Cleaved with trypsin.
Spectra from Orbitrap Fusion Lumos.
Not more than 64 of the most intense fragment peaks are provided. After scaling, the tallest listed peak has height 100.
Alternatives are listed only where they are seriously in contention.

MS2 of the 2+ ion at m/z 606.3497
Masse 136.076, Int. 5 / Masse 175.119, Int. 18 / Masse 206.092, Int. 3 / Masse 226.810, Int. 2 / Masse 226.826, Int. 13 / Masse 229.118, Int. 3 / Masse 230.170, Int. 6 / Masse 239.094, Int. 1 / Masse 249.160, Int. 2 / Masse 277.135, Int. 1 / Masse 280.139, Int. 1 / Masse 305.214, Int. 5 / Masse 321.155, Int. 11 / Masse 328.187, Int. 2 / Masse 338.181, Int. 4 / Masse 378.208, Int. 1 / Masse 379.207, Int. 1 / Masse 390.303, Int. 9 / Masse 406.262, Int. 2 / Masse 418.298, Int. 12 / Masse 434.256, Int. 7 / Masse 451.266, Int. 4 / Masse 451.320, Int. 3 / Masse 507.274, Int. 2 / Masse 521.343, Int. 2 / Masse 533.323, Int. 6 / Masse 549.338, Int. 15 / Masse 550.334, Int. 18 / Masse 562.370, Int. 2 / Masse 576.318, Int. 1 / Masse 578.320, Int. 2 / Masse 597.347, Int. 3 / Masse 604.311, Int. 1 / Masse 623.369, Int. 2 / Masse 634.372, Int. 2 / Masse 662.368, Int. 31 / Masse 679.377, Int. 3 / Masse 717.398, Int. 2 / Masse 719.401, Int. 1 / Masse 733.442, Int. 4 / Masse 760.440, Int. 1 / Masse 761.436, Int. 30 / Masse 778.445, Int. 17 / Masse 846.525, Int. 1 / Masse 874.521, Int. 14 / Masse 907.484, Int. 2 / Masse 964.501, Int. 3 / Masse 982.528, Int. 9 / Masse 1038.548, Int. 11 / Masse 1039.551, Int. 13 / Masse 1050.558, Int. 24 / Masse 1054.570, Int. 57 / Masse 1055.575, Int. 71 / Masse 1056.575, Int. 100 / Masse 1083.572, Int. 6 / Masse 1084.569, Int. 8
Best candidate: (+304.21)-EVEVIYR
Confidence in the match: confident, 99%
Modifications: a TMTpro tag on the N-terminus
Explained intensity: 32%
Cleavages seen: 6 of 6
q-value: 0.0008
Peak labels: 136.076 is imm. Y | 175.119 is y1 | 305.214 is intact tag | 321.155 is y2-NH3 | 328.187 is int. VEV | 338.181 is y2 | 406.262 is a1 | 434.256 is b1 | 451.266 is y3 | 533.323 is b2 | 550.334 is y4 | 597.347 is prec-H2O++ | 634.372 is a3 | 662.368 is b3 | 679.377 is y5 | 733.442 is a4 | 760.440 is y6-H2O | 761.436 is b4 | 778.445 is y6 | 846.525 is a5 | 874.521 is b5